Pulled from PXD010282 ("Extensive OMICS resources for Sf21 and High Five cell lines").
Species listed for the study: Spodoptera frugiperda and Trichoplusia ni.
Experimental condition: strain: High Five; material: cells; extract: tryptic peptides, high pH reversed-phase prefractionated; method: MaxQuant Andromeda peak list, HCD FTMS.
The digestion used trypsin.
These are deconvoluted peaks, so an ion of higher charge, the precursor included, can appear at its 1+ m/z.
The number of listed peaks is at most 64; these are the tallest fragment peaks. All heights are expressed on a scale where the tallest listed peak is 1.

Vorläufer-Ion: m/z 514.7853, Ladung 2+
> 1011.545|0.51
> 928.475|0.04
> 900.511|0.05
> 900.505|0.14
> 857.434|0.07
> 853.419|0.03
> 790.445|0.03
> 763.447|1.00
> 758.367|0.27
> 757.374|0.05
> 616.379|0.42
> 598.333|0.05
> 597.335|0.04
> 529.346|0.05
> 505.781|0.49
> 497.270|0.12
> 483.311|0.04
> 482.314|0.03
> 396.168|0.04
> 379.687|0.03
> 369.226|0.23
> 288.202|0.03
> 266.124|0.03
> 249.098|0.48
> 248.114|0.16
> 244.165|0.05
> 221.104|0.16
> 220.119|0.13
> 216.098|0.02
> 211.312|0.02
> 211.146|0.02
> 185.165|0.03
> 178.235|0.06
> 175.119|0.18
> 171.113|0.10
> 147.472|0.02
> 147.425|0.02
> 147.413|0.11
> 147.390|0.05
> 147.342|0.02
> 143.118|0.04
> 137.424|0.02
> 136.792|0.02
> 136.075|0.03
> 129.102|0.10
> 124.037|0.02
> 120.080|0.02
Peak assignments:
120.080: imm. F
175.119: y1
216.098: internal SQ
248.114: b2-H2O
249.098: b2-NH3
266.124: b2
288.202: y2
396.168: b3-NH3
505.781: prec-H2O²⁺
529.346: y4
616.379: y5
763.447: y6
900.505: y7
Match: QHFSQLLR
Estimated confidence: 99%
Chemical formula: C46H73N15O12 | Mass error: -0.3 ppm | Cleavages seen: 6 of 7 | Precursor neutral mass: 1027.556 Da